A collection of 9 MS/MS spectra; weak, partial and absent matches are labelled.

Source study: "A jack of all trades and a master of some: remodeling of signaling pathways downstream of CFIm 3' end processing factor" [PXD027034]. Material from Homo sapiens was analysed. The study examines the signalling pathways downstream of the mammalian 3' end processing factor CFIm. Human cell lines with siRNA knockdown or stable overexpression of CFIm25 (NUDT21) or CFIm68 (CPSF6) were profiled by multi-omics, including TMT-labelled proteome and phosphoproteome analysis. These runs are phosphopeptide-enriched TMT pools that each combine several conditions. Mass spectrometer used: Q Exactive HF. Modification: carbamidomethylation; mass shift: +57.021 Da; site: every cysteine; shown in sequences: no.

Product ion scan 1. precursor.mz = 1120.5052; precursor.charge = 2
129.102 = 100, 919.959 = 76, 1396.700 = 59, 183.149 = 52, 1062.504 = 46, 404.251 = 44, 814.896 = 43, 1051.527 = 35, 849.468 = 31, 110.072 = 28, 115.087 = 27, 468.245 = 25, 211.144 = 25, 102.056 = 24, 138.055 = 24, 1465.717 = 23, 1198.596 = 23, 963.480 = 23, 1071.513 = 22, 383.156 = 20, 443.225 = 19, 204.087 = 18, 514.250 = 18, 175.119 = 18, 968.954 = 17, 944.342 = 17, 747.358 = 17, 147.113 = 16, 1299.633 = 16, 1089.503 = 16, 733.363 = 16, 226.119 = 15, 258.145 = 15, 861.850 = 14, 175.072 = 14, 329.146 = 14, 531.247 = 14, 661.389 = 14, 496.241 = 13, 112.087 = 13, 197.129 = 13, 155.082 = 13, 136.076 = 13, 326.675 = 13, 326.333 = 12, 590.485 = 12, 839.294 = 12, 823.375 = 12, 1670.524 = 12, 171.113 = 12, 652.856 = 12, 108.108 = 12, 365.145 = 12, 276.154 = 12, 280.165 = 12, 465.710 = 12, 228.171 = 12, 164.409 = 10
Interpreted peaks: {"147.113": "y1 +K", "276.154": "y2 +E", "404.251": "y3 +K", "661.389": "y6 +SAV", "849.468": "y8 +ST", "1051.527": "y10 +SD", "1198.596": "y11 +F", "1299.633": "y12 +T", "1396.700": "y13 +P", "968.954": "y17++", "514.250": "b5", "129.102": "y1-H2O", "258.145": "y2-H2O", "1465.717": "y14-H3PO4", "733.363": "y14-H3PO4++", "814.896": "y15-H3PO4++", "919.959": "y17-H3PO4++", "963.480": "y18-H3PO4++", "383.156": "b4-H2O", "496.241": "b5-H2O", "102.056": "a1", "1071.513": "prec-H3PO4++", "171.113": "int AV", "175.072": "int SS", "183.149": "int PL-CO", "211.144": "int PL", "228.171": "int VK", "136.076": "Imm-Y"}
Sequence: ESSPLYS[Phospho]PTFSDSTSAVKEK (prob. 0.99)
Chemical formula: C94H147N22O39P
Measured neutral mass: 2238.996 Da

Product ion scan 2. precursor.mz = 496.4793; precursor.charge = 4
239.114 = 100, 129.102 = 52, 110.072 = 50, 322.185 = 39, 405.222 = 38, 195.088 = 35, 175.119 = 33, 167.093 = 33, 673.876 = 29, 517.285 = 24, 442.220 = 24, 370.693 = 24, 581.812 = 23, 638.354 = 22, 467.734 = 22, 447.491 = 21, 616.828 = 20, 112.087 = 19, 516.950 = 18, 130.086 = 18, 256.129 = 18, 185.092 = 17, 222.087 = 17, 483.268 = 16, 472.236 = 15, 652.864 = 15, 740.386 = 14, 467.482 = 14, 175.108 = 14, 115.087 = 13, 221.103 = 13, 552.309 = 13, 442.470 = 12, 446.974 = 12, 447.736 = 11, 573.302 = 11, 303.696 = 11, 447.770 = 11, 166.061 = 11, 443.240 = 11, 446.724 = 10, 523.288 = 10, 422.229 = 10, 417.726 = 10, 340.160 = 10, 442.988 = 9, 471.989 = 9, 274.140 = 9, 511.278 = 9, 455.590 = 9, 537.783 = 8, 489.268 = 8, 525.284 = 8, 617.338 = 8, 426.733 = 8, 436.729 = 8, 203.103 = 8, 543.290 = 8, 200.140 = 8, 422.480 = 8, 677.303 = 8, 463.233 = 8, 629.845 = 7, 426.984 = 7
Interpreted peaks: none
Sequence: none found
Measured neutral mass: 1981.888 Da

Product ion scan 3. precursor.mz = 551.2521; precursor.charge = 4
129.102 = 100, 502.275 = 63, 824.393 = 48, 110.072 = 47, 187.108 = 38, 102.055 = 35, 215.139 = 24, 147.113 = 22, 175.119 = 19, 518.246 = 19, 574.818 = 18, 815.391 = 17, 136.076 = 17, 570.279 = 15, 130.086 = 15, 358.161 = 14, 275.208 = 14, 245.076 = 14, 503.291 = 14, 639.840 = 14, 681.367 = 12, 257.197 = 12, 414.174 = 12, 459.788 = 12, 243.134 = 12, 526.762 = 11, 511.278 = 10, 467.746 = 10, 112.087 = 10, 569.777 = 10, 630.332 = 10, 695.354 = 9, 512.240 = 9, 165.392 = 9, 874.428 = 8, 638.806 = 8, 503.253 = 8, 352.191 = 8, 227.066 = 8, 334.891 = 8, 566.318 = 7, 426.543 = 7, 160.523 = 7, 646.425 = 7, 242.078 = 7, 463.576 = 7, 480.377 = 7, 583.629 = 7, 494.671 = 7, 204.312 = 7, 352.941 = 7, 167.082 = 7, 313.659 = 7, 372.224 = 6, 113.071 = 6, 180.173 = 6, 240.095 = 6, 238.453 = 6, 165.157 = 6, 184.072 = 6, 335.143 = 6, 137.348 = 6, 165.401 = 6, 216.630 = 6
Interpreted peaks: none
Sequence: unknown
Measured neutral mass: 2200.979 Da

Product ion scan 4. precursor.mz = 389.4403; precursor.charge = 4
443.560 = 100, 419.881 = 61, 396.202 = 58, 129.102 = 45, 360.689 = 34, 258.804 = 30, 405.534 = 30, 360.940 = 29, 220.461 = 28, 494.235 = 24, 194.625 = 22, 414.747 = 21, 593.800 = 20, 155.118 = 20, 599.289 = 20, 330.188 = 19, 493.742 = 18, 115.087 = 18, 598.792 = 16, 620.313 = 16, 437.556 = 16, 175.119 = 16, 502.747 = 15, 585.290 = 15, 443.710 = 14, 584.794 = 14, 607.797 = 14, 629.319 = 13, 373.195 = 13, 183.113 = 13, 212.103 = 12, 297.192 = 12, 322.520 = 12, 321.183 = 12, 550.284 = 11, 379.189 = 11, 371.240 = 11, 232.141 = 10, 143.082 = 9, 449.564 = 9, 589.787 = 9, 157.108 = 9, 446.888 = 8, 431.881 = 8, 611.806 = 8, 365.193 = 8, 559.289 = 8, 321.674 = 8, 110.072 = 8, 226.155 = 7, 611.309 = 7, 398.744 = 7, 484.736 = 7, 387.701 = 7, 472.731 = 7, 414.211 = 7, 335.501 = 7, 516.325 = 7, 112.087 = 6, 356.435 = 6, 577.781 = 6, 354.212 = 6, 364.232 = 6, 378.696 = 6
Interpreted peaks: {"175.119": "y1 +R", "232.141": "y2 +G", "194.625": "y3++ +R", "330.188": "y5++ +RD", "220.461": "y5+++", "387.701": "y6++ +D", "258.804": "y6+++", "157.108": "y1-H2O", "321.183": "y5-H2O++", "321.674": "y5-NH3++", "378.696": "y6-H2O++", "379.189": "y6-NH3++", "443.710": "y7-NH3++", "493.742": "y8-H3PO4++", "550.284": "y9-H3PO4++", "593.800": "y10-H3PO4++", "629.319": "y11-H3PO4++", "183.113": "b2-NH3", "112.087": "Imm-R-NH3"}
Sequence: KAASLT[Phospho]EDRDRGR (prob. 0.55); KAAS[Phospho]LTEDRDRGR (prob. 0.40)
The doubt is over which residue is modified.
Measured neutral mass: 1553.732 Da

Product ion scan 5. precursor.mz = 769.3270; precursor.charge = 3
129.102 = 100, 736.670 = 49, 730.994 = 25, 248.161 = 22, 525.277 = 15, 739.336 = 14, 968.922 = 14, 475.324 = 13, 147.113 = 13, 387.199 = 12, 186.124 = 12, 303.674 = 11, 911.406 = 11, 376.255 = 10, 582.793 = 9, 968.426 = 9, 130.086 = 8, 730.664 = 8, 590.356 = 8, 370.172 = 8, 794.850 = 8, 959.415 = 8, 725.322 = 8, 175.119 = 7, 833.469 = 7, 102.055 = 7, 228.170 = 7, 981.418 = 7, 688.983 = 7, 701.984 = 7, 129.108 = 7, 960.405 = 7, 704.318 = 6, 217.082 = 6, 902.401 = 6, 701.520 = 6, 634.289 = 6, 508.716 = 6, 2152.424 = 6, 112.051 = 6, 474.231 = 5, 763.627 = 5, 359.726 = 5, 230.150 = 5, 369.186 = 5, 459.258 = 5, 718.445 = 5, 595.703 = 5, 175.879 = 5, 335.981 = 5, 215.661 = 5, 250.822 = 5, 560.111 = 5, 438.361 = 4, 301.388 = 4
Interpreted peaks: {"147.113": "y1 +K", "248.161": "y2 +T", "376.255": "y3 +K", "475.324": "y4 +V", "590.356": "y5 +D", "718.445": "y6 +K", "359.726": "y6++", "833.469": "y7 +D", "525.277": "y9++ +SE", "582.793": "y10++ +D", "387.199": "b4", "474.231": "b5 +S", "129.102": "y1-H2O", "130.086": "y1-NH3", "230.150": "y2-H2O", "739.336": "y13-H3PO4++", "911.406": "y16-H3PO4++", "968.426": "y17-H3PO4++", "369.186": "b4-H2O", "370.172": "b4-NH3", "736.670": "prec-H3PO4+++", "186.124": "int GK", "217.082": "int SE", "228.170": "int VK", "102.055": "Imm-E", "968.922": "y17-H3PO4++ isotope"}
Sequence: SGKNSQEDS[Phospho]EDSEDKDVKTK (prob. 0.95)
Chemical formula: C87H145N26O45P
Measured neutral mass: 2304.959 Da

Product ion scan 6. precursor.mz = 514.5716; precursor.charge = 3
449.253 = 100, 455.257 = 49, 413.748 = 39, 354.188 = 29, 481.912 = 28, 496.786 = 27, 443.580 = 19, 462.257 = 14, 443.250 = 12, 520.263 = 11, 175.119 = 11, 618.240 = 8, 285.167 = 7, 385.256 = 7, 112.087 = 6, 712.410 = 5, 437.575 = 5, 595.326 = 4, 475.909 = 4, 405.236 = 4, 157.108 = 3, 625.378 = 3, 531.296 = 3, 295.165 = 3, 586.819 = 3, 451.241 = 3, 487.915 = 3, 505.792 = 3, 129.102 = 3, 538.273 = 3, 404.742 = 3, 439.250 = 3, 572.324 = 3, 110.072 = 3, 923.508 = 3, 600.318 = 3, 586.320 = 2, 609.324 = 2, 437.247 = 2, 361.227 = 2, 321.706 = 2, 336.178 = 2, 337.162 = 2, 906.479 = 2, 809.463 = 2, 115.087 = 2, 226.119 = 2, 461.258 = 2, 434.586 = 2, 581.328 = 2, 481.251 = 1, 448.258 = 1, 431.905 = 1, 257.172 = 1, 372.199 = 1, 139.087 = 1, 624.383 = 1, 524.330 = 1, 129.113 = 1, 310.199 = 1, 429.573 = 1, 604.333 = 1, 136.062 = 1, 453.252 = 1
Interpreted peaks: {"175.119": "y1 +R", "385.256": "y3 +PI", "321.706": "y5++ +TR", "413.748": "y7++ +PS", "285.167": "b2 +RQ", "157.108": "y1-H2O", "524.330": "y4-NH3", "625.378": "y5-NH3", "712.410": "y6-NH3", "809.463": "y7-NH3", "404.742": "y7-H2O++", "405.236": "y7-NH3++", "448.258": "y8-H3PO4++", "496.786": "y9-H3PO4++", "354.188": "b3-H3PO4", "451.241": "b4-H3PO4", "618.240": "b5-H3PO4", "129.113": "a1", "257.172": "a2", "481.912": "prec-H3PO4+++", "112.087": "Imm-R-NH3"}
Sequence: RQS[Phospho]PS[Phospho]PSTRPIR (prob. 0.99)
Chemical formula: C57H102N22O24P2
Measured neutral mass: 1540.693 Da

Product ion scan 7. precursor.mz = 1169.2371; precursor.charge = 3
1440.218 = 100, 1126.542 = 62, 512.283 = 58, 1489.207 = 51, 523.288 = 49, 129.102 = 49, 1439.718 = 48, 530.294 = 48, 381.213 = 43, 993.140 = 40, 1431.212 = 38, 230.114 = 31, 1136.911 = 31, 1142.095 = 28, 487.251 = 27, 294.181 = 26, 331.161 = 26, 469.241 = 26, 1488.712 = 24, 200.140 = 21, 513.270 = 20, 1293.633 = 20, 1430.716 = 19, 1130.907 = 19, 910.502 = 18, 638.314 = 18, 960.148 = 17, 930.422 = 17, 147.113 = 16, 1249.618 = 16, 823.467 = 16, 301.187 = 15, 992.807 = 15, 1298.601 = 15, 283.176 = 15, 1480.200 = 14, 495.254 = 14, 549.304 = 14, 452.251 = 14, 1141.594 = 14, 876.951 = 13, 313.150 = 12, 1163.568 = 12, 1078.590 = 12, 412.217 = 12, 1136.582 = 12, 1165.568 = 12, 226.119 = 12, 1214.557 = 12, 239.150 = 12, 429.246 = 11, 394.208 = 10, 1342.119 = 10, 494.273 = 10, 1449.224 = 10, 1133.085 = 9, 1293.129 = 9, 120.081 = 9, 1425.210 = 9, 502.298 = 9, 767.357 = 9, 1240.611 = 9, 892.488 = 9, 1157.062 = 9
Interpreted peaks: {"147.113": "y1 +K", "294.181": "y2 +F", "381.213": "y3 +S", "452.251": "y4 +A", "523.288": "y5 +A", "638.314": "y6 +D", "767.357": "y7 +E", "930.422": "y8 +Y", "1126.542": "y10 +PV", "1214.557": "y21++", "1298.601": "y23++ +PA", "1342.119": "y24++ +S", "1488.712": "y27++ +PPV", "200.140": "b2 +AK", "301.187": "b3 +T", "429.246": "b4 +Q", "530.294": "b5 +T", "823.467": "b8 +PPV", "910.502": "b9 +S", "1078.590": "b11 +PA", "129.102": "y1-H2O", "1165.568": "y21-H3PO4++", "1249.618": "y23-H3PO4++", "1293.129": "y24-H3PO4++", "1439.718": "y27-H3PO4++", "1480.200": "y27-NH3++", "283.176": "b3-H2O", "412.217": "b4-NH3", "512.283": "b5-H2O", "513.270": "b5-NH3", "892.488": "b9-H2O", "1141.594": "b22-H3PO4++", "502.298": "a5", "1136.582": "prec-H3PO4+++", "1163.568": "prec-NH3+++", "226.119": "int PQ", "230.114": "int TQ", "313.150": "int TQT-H2O", "331.161": "int TQT", "394.208": "int PAPQ", "549.304": "int PPVSPA", "120.081": "Imm-F", "1136.911": "prec-H3PO4+++ isotope", "1142.095": "b22-H3PO4++ isotope", "1293.633": "y24-H3PO4++ isotope", "1440.218": "y27-H3PO4++ isotope", "1489.207": "y27++ isotope"}
Sequence: AKTQTPPVSPAPQPTEERLPSS[Phospho]PVYEDAASFK (prob. 0.80); AKTQTPPVSPAPQPTEERLPS[Phospho]SPVYEDAASFK (prob. 0.10); AKTQTPPVSPAPQPT[Phospho]EERLPSSPVYEDAASFK (prob. 0.10)
The doubt is over which residue is modified.
Measured neutral mass: 3504.689 Da

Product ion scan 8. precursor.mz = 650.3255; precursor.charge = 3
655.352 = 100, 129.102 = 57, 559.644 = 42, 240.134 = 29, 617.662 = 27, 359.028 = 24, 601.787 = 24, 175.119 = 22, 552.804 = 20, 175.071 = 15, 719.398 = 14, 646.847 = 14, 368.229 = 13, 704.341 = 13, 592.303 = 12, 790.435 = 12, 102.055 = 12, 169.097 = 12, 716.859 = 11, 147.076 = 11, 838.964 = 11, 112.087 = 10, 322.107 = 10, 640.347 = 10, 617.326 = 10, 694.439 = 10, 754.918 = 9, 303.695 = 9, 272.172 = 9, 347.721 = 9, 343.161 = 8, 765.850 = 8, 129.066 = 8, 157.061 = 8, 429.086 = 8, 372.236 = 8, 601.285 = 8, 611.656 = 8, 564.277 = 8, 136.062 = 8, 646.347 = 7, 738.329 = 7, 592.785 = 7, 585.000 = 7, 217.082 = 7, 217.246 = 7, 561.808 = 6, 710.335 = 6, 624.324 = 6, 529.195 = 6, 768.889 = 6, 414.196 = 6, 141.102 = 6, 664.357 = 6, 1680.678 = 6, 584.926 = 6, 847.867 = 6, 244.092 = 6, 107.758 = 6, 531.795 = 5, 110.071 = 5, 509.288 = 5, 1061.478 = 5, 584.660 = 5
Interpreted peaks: none
Sequence: unassigned
Measured neutral mass: 1947.955 Da

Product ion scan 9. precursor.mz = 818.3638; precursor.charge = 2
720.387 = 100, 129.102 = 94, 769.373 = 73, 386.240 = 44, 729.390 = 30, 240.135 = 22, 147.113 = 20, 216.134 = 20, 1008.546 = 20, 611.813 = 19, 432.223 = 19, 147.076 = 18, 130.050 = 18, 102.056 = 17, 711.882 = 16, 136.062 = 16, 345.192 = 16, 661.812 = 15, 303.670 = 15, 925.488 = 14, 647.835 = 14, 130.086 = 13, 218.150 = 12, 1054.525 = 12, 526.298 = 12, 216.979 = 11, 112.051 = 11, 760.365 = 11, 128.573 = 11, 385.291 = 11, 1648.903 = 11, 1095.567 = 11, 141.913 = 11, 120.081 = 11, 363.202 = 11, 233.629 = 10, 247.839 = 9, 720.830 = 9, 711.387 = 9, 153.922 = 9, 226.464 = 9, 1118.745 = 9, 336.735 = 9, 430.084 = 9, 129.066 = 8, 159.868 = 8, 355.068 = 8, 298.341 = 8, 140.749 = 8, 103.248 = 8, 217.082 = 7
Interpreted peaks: none
Sequence: not identified
Measured neutral mass: 1634.713 Da